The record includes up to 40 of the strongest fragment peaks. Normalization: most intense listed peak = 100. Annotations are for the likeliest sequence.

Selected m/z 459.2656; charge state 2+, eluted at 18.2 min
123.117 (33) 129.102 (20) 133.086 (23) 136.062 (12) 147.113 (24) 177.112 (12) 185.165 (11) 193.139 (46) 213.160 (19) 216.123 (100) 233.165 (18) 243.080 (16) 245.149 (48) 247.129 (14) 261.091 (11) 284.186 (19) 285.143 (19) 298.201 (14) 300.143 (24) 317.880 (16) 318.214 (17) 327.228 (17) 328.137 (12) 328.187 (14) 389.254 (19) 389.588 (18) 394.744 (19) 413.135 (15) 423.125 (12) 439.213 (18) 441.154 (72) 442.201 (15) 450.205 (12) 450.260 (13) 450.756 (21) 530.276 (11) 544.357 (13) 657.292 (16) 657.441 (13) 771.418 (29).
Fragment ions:
147.113	y1
544.357	y5
657.441	y6
394.744	y7++
261.091	b2
530.276	b4
771.418	b7
129.102	y1-H2O
243.080	b2-H2O
450.260	prec-H2O++
450.756	prec-NH3++
First choice: EMLRAAVK (confidence 90%); or EMLIAGRK (confidence 10%)
The evidence is split between these peptides.
Mods: none | Intensity explained: 22% | Bond coverage: 5 of 7 | From protein: BPTF-associated chromatin complex component 1 (BACC1, Q8IXM2) | Protein positions: 48-55 | Organism: Homo sapiens | Neutral mass: 916.517 Da | Order not shown by the fragments: A5-V7

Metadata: The analysed material came from Homo sapiens. Sample details: strain: A375; material: melanoma cells; genotype: wild type; extract: MHC class I immunopeptides (mild acid elution); method: Orbitrap Astral, data dependent acquisition. Protease: none. Peptides were fragmented with HCD.